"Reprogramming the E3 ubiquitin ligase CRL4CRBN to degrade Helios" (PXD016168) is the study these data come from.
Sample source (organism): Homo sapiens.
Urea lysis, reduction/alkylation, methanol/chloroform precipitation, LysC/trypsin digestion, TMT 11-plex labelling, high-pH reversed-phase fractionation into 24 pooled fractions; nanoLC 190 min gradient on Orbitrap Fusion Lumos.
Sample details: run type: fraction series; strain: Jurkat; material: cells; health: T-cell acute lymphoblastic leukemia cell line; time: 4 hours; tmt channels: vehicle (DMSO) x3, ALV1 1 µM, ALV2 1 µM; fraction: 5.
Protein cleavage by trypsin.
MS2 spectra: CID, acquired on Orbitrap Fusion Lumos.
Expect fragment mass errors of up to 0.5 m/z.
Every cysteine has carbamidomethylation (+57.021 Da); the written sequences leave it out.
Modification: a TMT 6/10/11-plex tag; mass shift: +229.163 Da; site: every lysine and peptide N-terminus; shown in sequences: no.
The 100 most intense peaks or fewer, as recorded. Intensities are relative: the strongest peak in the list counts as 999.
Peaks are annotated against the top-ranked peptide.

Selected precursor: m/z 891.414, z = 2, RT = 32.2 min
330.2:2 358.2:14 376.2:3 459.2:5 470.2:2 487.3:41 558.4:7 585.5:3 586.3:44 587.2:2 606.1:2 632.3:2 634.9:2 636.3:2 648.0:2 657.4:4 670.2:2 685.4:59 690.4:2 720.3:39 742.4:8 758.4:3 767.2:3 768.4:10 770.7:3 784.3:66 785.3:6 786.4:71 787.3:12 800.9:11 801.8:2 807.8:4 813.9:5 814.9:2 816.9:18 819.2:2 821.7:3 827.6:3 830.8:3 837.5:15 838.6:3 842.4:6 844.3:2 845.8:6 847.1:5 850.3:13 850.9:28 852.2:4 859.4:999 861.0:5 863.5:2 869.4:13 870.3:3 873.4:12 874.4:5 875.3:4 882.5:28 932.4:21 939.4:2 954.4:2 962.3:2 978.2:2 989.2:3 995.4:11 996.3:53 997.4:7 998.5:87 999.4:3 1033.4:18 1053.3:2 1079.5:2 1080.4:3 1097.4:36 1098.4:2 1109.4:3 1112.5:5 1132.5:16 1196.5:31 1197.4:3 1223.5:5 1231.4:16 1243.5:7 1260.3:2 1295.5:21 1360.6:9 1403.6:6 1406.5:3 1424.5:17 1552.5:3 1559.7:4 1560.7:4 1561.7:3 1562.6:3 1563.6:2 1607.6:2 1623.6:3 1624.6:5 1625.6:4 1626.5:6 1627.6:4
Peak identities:
- 487.3: b2
- 586.3: b3
- 587.2: b3+i
- 685.4: b4
- 784.3: y6
- 785.3: y6+i
- 786.4: b5
- 787.3: b5+i
- 882.5: precursor-H2O^2
- 996.3: y8
- 997.4: y8+i
- 998.5: b7
- 999.4: b7+i
- 1097.4: y9
- 1098.4: y9+i
- 1196.5: y10
- 1197.4: y10+i
- 1295.5: y11
Proposed peptide: QEVVTPDNMCM[Oxidation]GR
Certainty: 0.50
Not ruled out: QEVVTPDNM[Oxidation]CMGR, probability 0.50
The doubt is over which residue is modified.
Source protein: Protein C-ets-1 (ETS1, P14921); Location: 228-240